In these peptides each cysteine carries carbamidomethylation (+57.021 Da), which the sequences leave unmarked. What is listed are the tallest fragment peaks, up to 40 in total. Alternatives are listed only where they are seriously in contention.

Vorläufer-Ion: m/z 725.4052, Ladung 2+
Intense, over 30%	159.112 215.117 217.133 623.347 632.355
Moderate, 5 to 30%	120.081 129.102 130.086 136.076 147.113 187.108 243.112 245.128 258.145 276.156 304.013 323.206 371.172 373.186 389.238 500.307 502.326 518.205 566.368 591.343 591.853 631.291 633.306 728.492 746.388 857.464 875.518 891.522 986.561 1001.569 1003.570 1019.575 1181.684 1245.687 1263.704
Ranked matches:
#1 SVPFQM(+31.99)LLLLEK | 90%
Modifications: dioxidation on M6
Monoisotopic mass: 1448.7949 Da
Cleavages seen: 8 of 11
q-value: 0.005
Taxon: Homo sapiens
Observed mass: 1448.796 Da
Assigned peaks: Imm-F = 120.081, y1-H2O = 129.102, y1-NH3 = 130.086, y1 = 147.113, a2 = 159.112, b2 = 187.108, internal PF-CO = 217.133, internal PF = 245.128, y2-H2O = 258.145, y2 = 276.156, internal PFQ = 373.186, y3 = 389.238, y4 = 502.326, y10-H2O^2 = 623.347, y10^2 = 632.355, y6 = 728.492, y7 = 891.522, y8-H2O = 1001.569, y8 = 1019.575, y10-H2O = 1245.687, y10 = 1263.704

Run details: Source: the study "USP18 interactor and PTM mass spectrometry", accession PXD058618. The material is from Homo sapiens. The study asks which features make USP18 specific for deconjugating ISG15, by comparison with its inactive paralog USP41. For mass spectrometry, USP18 was expressed in HEK293T cells, pulled down by FLAG immunoprecipitation (with FLAG-tagged ISG15), and the USP18 gel band was analysed for interactors and post-translational modifications against a control pulldown. Sample details: strain: HEK293T; material: cells (immunoprecipitate gel band); extract: anti-FLAG immunoprecipitation. The protease here was trypsin. Note that the data were acquired on Q Exactive HF with HCD fragmentation.